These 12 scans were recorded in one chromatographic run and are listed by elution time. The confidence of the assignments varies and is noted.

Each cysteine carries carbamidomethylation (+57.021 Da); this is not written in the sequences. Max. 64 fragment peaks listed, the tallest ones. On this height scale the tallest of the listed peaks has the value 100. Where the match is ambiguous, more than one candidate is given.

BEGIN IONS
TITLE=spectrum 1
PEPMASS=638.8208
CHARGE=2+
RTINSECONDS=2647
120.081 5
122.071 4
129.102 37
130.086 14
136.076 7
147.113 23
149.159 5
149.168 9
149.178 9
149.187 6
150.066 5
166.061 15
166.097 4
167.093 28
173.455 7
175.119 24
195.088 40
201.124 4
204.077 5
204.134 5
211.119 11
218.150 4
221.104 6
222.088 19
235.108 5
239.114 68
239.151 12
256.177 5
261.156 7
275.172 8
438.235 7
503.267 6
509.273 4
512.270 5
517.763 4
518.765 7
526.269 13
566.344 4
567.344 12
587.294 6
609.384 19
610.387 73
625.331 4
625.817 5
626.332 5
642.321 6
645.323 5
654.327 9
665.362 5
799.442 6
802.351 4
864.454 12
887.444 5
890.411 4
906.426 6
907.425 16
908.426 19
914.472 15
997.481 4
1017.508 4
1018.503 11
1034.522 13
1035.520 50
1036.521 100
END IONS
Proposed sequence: VRVGDN[+0.9840]CITGGK (85%); or none of these (15%)
Mass error: +2.3 ppm
Bonds covered: 6 of 11
From protein: Proline--tRNA ligase (proS, Q8RIE2)
Neutral mass: 1275.627 Da
Identified fragments: 147.11 [y1], 204.13 [y2], 261.16 [y3], 256.18 [b2], 642.32 [b6], 802.35 [b7], 129.10 [y1-H2O], 130.09 [y1-NH3], 239.15 [b2-NH3]

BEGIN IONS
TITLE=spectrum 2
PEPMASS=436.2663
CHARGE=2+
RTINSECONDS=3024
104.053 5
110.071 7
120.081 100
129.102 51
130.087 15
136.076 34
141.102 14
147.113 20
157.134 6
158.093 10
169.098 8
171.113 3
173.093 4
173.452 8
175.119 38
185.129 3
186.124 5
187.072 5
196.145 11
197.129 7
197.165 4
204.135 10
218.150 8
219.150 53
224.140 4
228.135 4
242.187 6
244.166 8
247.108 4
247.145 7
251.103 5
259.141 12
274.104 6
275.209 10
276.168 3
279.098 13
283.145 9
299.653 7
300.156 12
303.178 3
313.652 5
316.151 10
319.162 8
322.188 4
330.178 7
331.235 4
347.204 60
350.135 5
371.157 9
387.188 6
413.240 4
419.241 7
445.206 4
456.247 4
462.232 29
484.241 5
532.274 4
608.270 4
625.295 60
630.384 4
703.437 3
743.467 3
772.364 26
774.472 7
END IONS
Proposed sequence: PASDLLKK (80%); or none of these (20%)
Neutral mass: 870.518 Da
Identified fragments: 147.11 [y1], 275.21 [y2], 703.44 [y6], 774.47 [y7], 169.10 [b2], 371.16 [b4], 484.24 [b5], 129.10 [y1-H2O], 130.09 [y1-NH3], 141.10 [a2], 228.14 [a3], 456.25 [a5]

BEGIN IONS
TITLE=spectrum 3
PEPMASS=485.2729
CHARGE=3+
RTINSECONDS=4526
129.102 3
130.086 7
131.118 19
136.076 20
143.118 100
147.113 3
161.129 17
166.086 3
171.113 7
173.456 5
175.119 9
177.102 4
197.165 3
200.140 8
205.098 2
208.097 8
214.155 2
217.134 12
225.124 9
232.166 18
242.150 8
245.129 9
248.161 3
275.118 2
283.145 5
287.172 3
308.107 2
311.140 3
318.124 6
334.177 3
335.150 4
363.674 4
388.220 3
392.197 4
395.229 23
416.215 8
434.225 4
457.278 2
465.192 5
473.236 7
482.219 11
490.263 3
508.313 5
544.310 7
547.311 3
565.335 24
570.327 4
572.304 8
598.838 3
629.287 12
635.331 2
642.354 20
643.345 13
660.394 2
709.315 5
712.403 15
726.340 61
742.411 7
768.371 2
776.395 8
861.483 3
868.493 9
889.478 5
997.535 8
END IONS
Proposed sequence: not identified
Neutral mass: 1452.797 Da

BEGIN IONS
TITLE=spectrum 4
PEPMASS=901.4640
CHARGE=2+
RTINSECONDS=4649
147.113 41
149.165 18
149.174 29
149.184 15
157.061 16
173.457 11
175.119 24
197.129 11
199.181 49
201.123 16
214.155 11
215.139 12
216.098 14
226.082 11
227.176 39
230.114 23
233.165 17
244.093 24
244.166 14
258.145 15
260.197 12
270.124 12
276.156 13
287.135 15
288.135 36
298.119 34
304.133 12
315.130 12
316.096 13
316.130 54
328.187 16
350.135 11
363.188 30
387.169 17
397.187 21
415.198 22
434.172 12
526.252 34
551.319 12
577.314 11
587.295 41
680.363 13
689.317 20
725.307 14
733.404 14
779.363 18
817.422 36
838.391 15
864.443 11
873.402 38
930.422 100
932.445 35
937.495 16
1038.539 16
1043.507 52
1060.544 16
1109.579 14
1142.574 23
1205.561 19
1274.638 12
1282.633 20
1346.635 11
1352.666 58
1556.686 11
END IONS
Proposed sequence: LLTQGM[+15.9949]VLGPSYYSEK (90%)
Mass error: +9.2 ppm
Bonds covered: 11 of 15
From protein: Leucine--tRNA ligase (leuS, Q8RIQ3)
Neutral mass: 1800.913 Da
Identified fragments: 147.11 [y1], 276.16 [y2], 363.19 [y3], 526.25 [y4], 689.32 [y5], 873.40 [y7], 930.42 [y8], 1043.51 [y9], 1142.57 [y10], 1346.64 [y12], 227.18 [b2], 258.15 [y2-H2O], 1282.63 [y12-CH4SO], 779.36 [y14-H2O++], 199.18 [a2], 287.14 [TQG internal], 304.13 [GM[+15.9949]V internal], 434.17 [TQGM[+15.9949] internal]

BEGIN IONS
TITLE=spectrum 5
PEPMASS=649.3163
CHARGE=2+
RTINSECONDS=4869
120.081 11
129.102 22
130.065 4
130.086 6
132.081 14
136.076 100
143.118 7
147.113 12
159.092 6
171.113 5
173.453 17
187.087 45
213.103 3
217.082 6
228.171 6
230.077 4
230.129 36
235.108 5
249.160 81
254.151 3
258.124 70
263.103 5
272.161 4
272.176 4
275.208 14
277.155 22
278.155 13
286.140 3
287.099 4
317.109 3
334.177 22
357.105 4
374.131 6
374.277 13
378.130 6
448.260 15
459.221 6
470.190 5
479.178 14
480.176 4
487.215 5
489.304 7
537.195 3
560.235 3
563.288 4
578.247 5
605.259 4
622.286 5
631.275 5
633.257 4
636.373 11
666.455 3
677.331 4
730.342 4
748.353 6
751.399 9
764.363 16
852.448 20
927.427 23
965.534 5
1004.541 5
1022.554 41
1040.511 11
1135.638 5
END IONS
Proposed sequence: AWIYSNN[+0.9840]GIMK (98%)
Mass error: +0.6 ppm
Bonds covered: 8 of 10
From protein: Outer membrane autotransporter barrel domain protein (HMPREF0397_1639, D5REK4)
Neutral mass: 1296.618 Da
Identified fragments: 147.11 [y1], 278.16 [y2], 448.26 [y4], 563.29 [y5], 677.33 [y6], 764.36 [y7], 927.43 [y8], 1040.51 [y9], 258.12 [b2], 129.10 [y1-H2O], 130.09 [y1-NH3], 230.13 [a2], 286.14 [N[+0.9840]GI internal], 287.10 [NN[+0.9840]G internal], 317.11 [SNN[+0.9840] internal], 374.13 [SNN[+0.9840]G internal], 480.18 [YSNN[+0.9840] internal], 136.08 [immonium Y], 159.09 [immonium W]

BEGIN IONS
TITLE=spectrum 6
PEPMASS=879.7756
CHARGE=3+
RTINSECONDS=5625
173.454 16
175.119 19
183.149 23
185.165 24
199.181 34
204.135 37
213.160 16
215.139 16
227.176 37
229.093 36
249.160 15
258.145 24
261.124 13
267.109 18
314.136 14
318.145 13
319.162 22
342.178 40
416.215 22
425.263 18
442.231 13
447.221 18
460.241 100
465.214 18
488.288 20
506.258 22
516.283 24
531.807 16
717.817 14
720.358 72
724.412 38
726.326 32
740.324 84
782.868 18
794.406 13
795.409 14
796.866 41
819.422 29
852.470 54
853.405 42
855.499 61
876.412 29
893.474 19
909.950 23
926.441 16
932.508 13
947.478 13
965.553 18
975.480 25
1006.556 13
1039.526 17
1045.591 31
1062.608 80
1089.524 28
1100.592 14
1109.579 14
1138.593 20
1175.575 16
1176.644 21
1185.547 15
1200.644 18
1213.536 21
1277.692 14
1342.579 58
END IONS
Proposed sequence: EN[+0.9840]NNNRQWGVEHILIVPYPSEK (35%); or ENN[+0.9840]NNRQWGVEHILIVPYPSEK (20%); or ENNNN[+0.9840]RQWGVEHILIVPYPSEK (15%); or ENNN[+0.9840]NRQWGVEHILIVPYPSEK (10%); or none of these (20%)
Too few site-determining ions to place the modification firmly.
From protein: peptidylprolyl isomerase (HMPREF0397_0661, D5RBS6)
Neutral mass: 2636.305 Da
Identified fragments under the best match: 460.24 [y4], 720.36 [y6], 819.42 [y7], 932.51 [y8], 1045.59 [y9], 1213.54 [b10], 1342.58 [b11], 740.32 [b12++], 796.87 [b13++], 853.41 [b14++], 909.95 [b15++], 258.15 [y2-H2O], 442.23 [y4-H2O], 1185.55 [a10], 314.14 [PSE internal]

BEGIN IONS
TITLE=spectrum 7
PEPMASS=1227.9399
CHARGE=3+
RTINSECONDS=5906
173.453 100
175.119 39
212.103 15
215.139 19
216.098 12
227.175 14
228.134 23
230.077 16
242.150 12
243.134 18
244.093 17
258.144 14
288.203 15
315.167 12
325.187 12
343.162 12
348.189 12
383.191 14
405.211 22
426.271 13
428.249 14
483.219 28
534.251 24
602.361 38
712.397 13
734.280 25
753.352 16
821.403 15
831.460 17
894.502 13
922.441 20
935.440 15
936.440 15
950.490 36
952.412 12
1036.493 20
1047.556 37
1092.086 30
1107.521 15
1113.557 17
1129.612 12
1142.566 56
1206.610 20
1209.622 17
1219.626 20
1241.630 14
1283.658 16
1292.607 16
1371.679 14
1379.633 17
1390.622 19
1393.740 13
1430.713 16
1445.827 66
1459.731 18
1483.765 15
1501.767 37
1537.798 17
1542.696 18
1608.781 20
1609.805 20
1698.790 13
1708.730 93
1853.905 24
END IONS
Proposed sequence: VINTGNITVGDSSN[+0.9840]ILSPSIGVYSANATNSTVENSGK (75%); or VINTGNITVGDSSNILSPSIGVYSANATNSTVENSGK isolated at M+1 (15%)
Either deamidation, or the instrument picked a heavier isotope.
From protein: Autotransporter domain-containing protein (HMPREF0397_1624, D5REI9)
Neutral mass: 3680.798 Da
Identified fragments under the best match: 405.21 [y4], 534.25 [y5], 821.40 [y8], 935.44 [y9], 1036.49 [y10], 1107.52 [y11], 1292.61 [y13], 1379.63 [y14], 1542.70 [y15], 1698.79 [y17], 428.25 [b4], 712.40 [b7], 894.50 [b9-H2O], 1853.91 [b19-NH3], 936.44 [y9 isotope]

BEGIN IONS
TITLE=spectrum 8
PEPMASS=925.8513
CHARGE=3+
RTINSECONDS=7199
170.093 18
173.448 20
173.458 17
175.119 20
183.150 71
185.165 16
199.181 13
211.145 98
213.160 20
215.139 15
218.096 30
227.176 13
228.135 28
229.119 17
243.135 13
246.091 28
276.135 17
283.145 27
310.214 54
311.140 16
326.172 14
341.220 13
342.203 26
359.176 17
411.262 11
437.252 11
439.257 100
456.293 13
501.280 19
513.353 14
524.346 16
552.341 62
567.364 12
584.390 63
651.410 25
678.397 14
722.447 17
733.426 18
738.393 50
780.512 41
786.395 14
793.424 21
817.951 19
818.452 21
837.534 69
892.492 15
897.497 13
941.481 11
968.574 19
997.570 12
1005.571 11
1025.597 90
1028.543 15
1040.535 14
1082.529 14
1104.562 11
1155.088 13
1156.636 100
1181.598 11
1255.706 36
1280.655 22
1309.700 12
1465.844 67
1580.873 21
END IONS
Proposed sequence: PLVEIVATGTGGVDPLVMGMGPVPAIRK isolated at M+1 (90%)
Bonds covered: 16 of 27
Neutral mass: 2774.532 Da (M+1 peak)
Identified fragments: 584.39 [y5], 780.51 [y7], 837.53 [y8], 968.57 [y9], 1025.60 [y10], 1156.64 [y11], 1255.71 [y12], 1465.84 [y14], 733.43 [y14++], 1580.87 [y15], 897.50 [y18++], 211.15 [b2], 310.21 [b3], 439.26 [b4], 552.34 [b5], 651.41 [b6], 722.45 [b7], 1309.70 [b14], 567.36 [y5-NH3], 183.15 [a2], 411.26 [a4], 524.35 [a5], 185.17 [LV-CO internal], 213.16 [LV internal], 215.14 [EI-CO internal], 229.12 [VE internal], 243.14 [EI internal], 246.09 [GMG internal], 326.17 [DPL internal], 342.20 [LVE internal]

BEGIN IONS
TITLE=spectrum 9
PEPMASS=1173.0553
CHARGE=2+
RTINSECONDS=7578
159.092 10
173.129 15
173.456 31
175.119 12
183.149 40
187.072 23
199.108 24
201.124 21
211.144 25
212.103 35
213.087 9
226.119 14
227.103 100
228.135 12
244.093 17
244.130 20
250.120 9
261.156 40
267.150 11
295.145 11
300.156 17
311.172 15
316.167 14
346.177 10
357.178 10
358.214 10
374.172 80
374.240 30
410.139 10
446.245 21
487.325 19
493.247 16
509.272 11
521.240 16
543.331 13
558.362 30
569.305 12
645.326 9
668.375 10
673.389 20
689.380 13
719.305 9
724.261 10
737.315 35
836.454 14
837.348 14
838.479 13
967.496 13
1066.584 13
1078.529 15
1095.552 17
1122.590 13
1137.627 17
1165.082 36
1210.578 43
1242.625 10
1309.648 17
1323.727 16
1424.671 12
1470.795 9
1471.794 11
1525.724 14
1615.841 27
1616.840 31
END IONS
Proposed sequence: DALPEFFTDVN[+0.9840]QMYDALLNK (99%)
Mass error: +1.2 ppm
Bonds covered: 14 of 19
From protein: glycerophosphodiester phosphodiesterase (glpQ, D5REY0)
Neutral mass: 2344.096 Da
Identified fragments: 261.16 [y2], 374.24 [y3], 487.33 [y4], 558.36 [y5], 673.39 [y6], 836.45 [y7], 967.50 [y8], 1095.55 [y9], 1210.58 [y10], 1309.65 [y11], 1424.67 [y12], 1525.72 [y13], 187.07 [b2], 300.16 [b3], 244.13 [y2-NH3], 1078.53 [y9-NH3], 374.17 [PEF internal], 410.14 [MYD internal], 521.24 [PEFF internal], 737.32 [PEFFTD internal]

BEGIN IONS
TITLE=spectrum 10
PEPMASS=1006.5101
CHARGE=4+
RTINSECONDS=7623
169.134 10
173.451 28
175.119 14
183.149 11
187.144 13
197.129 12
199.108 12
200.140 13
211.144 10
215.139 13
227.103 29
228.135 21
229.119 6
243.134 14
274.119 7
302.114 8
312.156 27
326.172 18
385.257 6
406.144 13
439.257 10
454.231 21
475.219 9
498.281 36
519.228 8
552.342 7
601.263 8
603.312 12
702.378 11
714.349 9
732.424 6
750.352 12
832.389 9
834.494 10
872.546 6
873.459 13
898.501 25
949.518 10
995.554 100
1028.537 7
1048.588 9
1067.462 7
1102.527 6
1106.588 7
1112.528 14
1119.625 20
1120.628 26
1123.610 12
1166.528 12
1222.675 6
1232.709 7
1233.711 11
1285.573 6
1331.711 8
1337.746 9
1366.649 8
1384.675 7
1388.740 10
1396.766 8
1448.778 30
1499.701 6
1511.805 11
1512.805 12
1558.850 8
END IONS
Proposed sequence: TLGNCFVHIDNIDYIIEEDTPIPEVQPPVVGEIER isolated at M+2 (90%)
Bonds covered: 11 of 34
From protein: 4-hydroxybutyrate coenzyme A transferase (cat, D5RAM8)
Neutral mass: 4022.011 Da (M+2 peak)
Identified fragments: 175.12 [y1], 603.31 [y5], 702.38 [y6], 898.50 [y8], 995.55 [y9], 498.28 [y9++], 1123.61 [y10], 1222.68 [y11], 1448.78 [y13], 215.14 [b2], 1384.68 [b12], 1499.70 [b13], 750.35 [b13++], 1106.59 [y10-NH3], 197.13 [b2-H2O], 1366.65 [b12-H2O], 187.14 [a2], 326.17 [PEV internal], 439.26 [IPEV internal], 454.23 [PEVQ internal]

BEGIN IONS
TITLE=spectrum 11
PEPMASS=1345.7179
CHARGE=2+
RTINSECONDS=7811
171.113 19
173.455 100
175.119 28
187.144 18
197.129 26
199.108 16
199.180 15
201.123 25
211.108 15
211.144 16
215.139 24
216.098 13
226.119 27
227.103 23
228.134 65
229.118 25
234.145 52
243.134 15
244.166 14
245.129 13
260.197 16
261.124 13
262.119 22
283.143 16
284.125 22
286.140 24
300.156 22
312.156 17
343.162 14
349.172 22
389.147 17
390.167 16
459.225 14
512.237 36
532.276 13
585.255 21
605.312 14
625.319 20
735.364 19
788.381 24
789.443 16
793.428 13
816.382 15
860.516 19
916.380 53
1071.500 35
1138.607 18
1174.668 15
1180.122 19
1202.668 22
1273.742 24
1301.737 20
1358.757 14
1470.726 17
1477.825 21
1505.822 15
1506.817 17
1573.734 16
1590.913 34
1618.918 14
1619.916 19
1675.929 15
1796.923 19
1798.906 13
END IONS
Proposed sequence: RFQPFLVNTVVGFIGPEYLYDSK isolated at M+1 (90%)
Bonds covered: 12 of 22
From protein: Ethanolamine ammonia-lyase large subunit (eutB, D5RF38)
Neutral mass: 2689.421 Da (M+1 peak)
Identified fragments: 234.15 [y2], 349.17 [y3], 512.24 [y4], 625.32 [y5], 788.38 [y6], 1071.50 [y9], 789.44 [b6], 1202.67 [b10], 1301.74 [b11], 1358.76 [b12], 1505.82 [b13], 1618.92 [b14], 1675.93 [b15], 1470.73 [y13-NH3], 735.36 [y13-H2O++], 1174.67 [a10], 1273.74 [a11], 1477.83 [a13], 1590.91 [a14], 284.13 [GPE internal], 390.17 [PEY internal], 1506.82 [b13 isotope], 1619.92 [b14 isotope]

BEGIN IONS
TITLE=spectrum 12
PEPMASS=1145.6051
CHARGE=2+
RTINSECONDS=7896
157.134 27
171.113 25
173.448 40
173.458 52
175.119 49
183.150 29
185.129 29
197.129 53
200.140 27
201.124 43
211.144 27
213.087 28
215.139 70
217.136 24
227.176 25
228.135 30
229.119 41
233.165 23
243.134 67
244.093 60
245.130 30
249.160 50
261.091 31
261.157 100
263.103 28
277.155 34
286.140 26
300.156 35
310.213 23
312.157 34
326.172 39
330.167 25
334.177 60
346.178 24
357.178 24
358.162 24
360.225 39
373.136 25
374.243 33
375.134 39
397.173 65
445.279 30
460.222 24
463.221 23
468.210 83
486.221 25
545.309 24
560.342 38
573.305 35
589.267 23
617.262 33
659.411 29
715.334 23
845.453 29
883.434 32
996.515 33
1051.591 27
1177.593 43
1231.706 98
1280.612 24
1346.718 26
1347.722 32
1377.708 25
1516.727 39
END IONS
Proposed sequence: EIN[+0.9840]GAMITLDPFTGGIVSIVGGK (85%); or none of these (15%)
Mass error: +1.3 ppm
Bonds covered: 9 of 22
From protein: Penicillin-binding protein, 1A family (HMPREF0397_2079, D5RFU4)
Neutral mass: 2289.196 Da
Identified fragments: 261.16 [y3], 360.23 [y4], 560.34 [y6], 659.41 [y7], 1231.71 [y13], 243.13 [b2], 358.16 [b3], 486.22 [b5], 617.26 [b6], 397.17 [b4-H2O], 468.21 [b5-H2O], 215.14 [a2], 330.17 [a3], 589.27 [a6], 228.14 [GGI internal], 244.09 [N[+0.9840]GA internal], 286.14 [IN[+0.9840]G internal], 326.17 [LDP internal], 346.18 [MIT internal], 357.18 [IN[+0.9840]GA internal], 375.13 [N[+0.9840]GAM internal], 460.22 [PFTGG internal], 573.31 [PFTGGI internal]

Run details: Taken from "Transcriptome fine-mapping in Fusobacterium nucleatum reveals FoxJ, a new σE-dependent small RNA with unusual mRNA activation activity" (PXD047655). The origin of the sample is Fusobacterium nucleatum subsp. nucleatum ATCC 23726. Sample conditions: strain: ATCC 23726; material: cells; genome: NZ_CP028109.1. Enzyme: trypsin. Precursors were fragmented using HCD; instrument: Orbitrap Fusion.